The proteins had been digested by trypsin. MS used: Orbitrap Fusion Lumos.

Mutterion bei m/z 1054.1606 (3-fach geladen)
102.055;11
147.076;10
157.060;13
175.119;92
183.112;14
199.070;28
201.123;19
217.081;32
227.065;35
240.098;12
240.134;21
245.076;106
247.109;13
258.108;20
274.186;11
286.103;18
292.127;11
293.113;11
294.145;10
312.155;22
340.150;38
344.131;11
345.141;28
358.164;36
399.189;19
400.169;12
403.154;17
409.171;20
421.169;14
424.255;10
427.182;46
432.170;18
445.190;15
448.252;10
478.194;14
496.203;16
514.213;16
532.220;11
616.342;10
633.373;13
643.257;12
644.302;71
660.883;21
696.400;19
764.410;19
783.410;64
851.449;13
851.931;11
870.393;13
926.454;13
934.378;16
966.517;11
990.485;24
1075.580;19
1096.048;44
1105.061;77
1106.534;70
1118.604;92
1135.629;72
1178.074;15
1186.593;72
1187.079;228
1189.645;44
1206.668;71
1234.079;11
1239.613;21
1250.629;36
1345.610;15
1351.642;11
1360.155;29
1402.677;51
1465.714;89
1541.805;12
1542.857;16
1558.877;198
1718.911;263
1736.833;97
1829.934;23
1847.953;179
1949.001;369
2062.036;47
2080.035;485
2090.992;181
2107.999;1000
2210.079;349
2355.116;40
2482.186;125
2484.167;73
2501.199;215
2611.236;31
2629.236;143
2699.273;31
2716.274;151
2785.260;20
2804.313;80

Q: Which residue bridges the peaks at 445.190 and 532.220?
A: Measured gap 87.030 versus residue mass 87.032: a match to serine (S).

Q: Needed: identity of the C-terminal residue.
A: That is arginine (R).

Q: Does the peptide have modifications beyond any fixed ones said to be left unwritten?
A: Yes, report carbamidomethylation on C13.

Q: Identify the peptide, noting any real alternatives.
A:
  EDLSSEQYEMTEC(+57.02)PAALAPVRPTHSSVR: secure

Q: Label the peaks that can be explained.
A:
175.12,y(1)
274.19,y(2)
448.25,y(4)
783.41,y(7)
1135.63,y(10)
1206.67,y(11)
1558.88,y(15)
1718.91,y(16)
1847.95,y(17)
1949.00,y(18)
2080.04,y(19)
2629.24,y(23)
2716.27,y(24)
245.08,b(2)
358.16,b(3)
445.19,b(4)
532.22,b(5)
1118.60,y(10)-NH3
1189.65,y(11)-NH3
851.45,y(16)-NH3 2+
1829.93,y(17)-H2O
2062.04,y(19)-H2O
1096.05,y(20)-H2O 2+
2355.12,y(21)-NH3
1178.07,y(21)-NH3 2+
2482.19,y(22)-H2O
2611.24,y(23)-H2O
2699.27,y(24)-NH3
227.07,b(2)-H2O
340.15,b(3)-H2O
427.18,b(4)-H2O
514.21,b(5)-H2O
643.26,b(6)-H2O
934.38,b(8)-H2O
102.06,a(1)
217.08,a(2)
183.11,int LS-H2O
201.12,int LS
240.10,int EQ-H2O
240.13,int PAA
258.11,int EQ
292.13,int QY
293.11,int YE
345.14,int SEQ
421.17,int EQY
424.26,int PAALA
432.17,int SSEQ

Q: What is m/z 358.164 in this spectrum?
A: Ion b(3) is the peak at m/z 358.164: the first 3 residues (EDL), charge 1+.

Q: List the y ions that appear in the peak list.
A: y1, y2, y4, y7, y10, y11, y15, y16, y17, y18, y19, y23 and y24.

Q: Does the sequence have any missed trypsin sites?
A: It has none.